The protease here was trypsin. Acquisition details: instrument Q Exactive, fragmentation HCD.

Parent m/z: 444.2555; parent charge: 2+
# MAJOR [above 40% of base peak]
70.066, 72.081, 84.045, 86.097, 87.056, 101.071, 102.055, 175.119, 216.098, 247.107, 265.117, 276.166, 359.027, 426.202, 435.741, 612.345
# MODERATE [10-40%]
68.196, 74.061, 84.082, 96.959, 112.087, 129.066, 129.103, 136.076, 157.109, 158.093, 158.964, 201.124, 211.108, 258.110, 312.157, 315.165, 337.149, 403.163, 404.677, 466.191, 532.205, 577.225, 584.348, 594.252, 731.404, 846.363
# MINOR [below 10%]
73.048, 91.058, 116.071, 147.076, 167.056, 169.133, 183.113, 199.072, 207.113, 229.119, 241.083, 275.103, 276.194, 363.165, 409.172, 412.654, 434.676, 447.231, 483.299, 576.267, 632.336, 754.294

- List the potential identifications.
  RVLNETR [very high, 98%]

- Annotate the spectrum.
  276.166 [y2] | 435.741 [precursor-NH3^2] | 612.345 [b5] | 84.045 [imm. E-H2O] | 175.119 [y1] | 102.055 [imm. E] | 72.081 [imm. V] | 86.097 [imm. L/I] | 87.056 [imm. N] | 74.061 [imm. T] | 584.348 [a5] | 112.087 [imm. R-NH3] | 158.093 [y1-NH3] | 731.404 [y6] | 157.109 [y1-H2O] | 632.336 [y5] | 483.299 [b4]

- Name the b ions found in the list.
  b4 and b5.

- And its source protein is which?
  Keratin, type I cuticular Ha1 (KRT31, Q15323), residues 223 to 229.

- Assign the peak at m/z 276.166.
  m/z 276.166 is identified as y2, representing the last 2 residues (TR), charge 1+.

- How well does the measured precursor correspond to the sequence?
  Using the theoretical m/z of 444.2565, one obtains an error of -2.3 ppm.